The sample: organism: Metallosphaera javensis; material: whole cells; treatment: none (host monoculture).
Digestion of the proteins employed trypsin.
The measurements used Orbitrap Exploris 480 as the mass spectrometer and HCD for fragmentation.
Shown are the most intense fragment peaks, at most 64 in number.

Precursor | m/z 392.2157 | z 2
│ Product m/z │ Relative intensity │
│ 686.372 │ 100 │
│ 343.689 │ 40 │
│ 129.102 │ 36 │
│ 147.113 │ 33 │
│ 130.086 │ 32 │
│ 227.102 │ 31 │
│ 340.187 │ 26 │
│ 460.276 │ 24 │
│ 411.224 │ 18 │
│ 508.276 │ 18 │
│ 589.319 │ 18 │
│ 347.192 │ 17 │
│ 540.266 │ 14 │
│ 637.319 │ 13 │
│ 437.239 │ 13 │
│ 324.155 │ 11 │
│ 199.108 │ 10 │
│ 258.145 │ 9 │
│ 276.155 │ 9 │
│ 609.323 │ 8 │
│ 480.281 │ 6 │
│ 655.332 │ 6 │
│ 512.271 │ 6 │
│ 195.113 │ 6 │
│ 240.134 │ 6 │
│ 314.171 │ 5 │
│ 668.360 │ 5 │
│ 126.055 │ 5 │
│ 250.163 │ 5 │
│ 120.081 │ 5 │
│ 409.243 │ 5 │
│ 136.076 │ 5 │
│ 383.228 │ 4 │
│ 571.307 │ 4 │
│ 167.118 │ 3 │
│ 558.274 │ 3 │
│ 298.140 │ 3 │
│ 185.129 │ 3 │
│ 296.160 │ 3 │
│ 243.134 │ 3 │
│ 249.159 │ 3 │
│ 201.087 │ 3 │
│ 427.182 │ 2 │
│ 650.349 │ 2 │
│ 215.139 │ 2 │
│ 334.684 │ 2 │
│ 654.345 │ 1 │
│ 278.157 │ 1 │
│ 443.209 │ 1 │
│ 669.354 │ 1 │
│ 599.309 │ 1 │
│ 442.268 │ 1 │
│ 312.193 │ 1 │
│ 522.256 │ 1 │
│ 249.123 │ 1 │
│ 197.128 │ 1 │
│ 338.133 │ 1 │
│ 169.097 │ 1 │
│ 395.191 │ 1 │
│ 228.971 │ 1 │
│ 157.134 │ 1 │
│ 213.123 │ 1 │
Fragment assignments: y(1)-18 (129.102), y(1)-17 (130.086), y(1) (147.113), int(LA-28) (157.134), a(2) (167.118), int(LA) (185.129), b(2) (195.113), int(PE-28) (199.108), int(AE) (201.087), int(EL-28) (215.139), int(PE) (227.102), int(EL) (243.134), y(2)-18 (258.145), y(2) (276.155), a(3) (296.160), int(ELA) (314.171), b(3) (324.155), y(6)-18(2+) (334.684), int(PEL) (340.187), y(6)(2+) (343.689), y(3) (347.192), a(4) (409.243), int(PELA) (411.224), b(4) (437.239), y(4)-18 (442.268), y(4) (460.276), a(5) (480.281), b(5) (508.276), int(PELAE) (540.266), y(5)-18 (571.307), y(5) (589.319), a(6) (609.323), b(6) (637.319), y(6)-18 (668.360), y(6) (686.372)
First choice: PPELAEK [confident, 98%]
Mods: none
Elemental formula: C35H58N8O12
Calculated monoisotopic mass: 782.4174 Da
Precursor mass error: -0.7 ppm
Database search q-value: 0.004
Neutral mass: 782.417 Da
Cleavage: one end was not made by the enzyme
Stretches of unproven order: none